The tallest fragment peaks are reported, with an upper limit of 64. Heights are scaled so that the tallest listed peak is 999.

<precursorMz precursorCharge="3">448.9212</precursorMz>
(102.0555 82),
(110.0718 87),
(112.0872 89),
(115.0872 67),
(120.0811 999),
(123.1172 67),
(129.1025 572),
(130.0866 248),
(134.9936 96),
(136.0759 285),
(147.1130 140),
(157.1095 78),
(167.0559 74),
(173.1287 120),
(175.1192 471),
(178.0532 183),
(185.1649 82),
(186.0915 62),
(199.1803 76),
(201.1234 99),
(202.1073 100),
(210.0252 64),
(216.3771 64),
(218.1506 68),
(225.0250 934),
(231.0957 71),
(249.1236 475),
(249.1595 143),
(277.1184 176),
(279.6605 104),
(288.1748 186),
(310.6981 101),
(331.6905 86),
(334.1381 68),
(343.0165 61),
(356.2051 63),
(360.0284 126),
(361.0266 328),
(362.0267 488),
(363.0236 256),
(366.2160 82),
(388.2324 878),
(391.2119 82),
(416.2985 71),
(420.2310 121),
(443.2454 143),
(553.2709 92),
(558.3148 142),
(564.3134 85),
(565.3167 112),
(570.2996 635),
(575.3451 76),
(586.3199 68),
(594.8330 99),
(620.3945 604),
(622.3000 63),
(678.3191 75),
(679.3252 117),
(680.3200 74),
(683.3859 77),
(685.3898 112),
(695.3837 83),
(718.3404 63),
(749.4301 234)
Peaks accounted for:
175.12 → y_1
575.35 → y_4
288.17 → y_4^2+
331.69 → y_5^2+
388.23 → y_6^2+
594.83 → y_10^2+
356.21 → b_3
570.30 → b_5
683.39 → b_6
157.11 → y_1-H2O
558.31 → y_4-NH3
279.66 → y_4-NH3^2+
586.32 → y_10-NH3^2+
553.27 → b_5-NH3
443.25 → p-NH3^3+
112.09 → Imm-R-NH3
120.08 → Imm-F
Call: RQAVDLSPFRR
Estimated confidence: secure
Molecular formula: C58H97N21O16 | Calculated monoisotopic mass: 1343.7422 Da | Error: -0.3 ppm | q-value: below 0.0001 | Source protein: Small ribosomal subunit protein uS7 domain-containing protein (Esi_0046_0090, D7G1X8) | Neutral mass: 1343.742 Da | Order taken from the database: Q2-A3, V4-D5, P8-R10

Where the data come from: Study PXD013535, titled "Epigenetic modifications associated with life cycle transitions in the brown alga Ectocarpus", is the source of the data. This sample is of Ectocarpus siliculosus origin. Sample details: strain: Ec32; material: histones from isolated nuclei; extract: acid-extracted histones, SDS-PAGE gel band, protease digest. Enzyme used for proteolysis: trypsin. MS instrument: Q Exactive HF-X | fragmentation: HCD.